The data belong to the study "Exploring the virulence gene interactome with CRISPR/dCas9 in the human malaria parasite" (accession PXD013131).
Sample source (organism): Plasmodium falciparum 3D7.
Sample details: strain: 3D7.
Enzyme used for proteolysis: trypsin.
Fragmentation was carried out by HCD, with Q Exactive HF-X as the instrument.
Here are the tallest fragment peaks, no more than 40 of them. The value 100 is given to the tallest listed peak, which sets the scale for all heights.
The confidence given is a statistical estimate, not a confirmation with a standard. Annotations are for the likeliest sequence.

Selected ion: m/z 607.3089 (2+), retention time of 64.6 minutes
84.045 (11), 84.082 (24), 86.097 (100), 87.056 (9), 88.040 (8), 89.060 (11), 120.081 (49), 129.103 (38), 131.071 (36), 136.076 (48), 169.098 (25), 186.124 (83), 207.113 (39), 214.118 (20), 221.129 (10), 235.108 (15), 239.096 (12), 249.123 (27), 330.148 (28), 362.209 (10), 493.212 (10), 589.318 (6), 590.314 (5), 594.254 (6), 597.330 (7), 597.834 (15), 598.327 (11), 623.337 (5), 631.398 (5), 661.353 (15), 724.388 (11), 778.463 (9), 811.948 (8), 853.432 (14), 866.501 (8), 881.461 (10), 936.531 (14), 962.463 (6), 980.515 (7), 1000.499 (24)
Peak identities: 623.337: y5; 724.388: y6 +T; 853.432: y7 +E; 1000.499: y8 +F; 214.118: b2 +NV; 129.103: y1-H2O; 87.056: a1; 186.124: a2; 84.045: immonium E-H2O; 84.082: immonium K-NH3; 86.097: immonium L/I; 120.081: immonium F
First choice: NVFETSFELK - 0.90
Chemical formula: C56H84N12O18; Error: +0.5 ppm; Explained intensity: 49%; Measured neutral mass: 1212.603 Da; Residues the ladder does not order: N1-V2, S6-K10